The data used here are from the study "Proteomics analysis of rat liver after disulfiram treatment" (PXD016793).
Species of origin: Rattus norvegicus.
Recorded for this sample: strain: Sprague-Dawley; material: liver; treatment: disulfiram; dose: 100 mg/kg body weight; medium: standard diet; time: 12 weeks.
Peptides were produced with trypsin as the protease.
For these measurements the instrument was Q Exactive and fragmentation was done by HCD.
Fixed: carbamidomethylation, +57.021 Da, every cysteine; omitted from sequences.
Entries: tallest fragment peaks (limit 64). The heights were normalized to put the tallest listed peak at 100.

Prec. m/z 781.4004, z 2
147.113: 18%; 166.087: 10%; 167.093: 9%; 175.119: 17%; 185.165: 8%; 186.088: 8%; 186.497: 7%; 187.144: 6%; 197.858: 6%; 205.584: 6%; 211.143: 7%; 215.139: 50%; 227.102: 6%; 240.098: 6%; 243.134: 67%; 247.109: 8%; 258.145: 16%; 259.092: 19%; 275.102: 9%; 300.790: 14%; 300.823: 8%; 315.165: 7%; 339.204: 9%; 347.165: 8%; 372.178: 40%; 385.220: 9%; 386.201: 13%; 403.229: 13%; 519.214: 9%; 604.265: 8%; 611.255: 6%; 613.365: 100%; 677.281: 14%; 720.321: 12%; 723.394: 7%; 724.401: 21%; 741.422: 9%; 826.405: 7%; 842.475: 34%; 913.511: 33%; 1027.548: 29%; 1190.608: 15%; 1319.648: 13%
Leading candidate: IEQ[+0.9840]YNATQPLQQK
Conf.: confident
Runners-up: none in contention
Modifications: deamidation on Q3 | Theoretical neutral mass: 1560.7784 Da | Precursor mass error: +5.0 ppm
Peaks accounted for:
147.11: y1
186.09: int(NA)
211.14: int(PL)
215.14: a2
243.13: b2
258.15: y2-NH3
259.09: int(EQ[+0.9840])
339.20: int(QPL)
372.18: b3
385.22: y3-H2O
386.20: y3-NH3
403.23: y3
613.37: y5
720.32: b6
724.40: y6-NH3
741.42: y6
842.48: y7
913.51: y8
1027.55: y9
1190.61: y10
1319.65: y11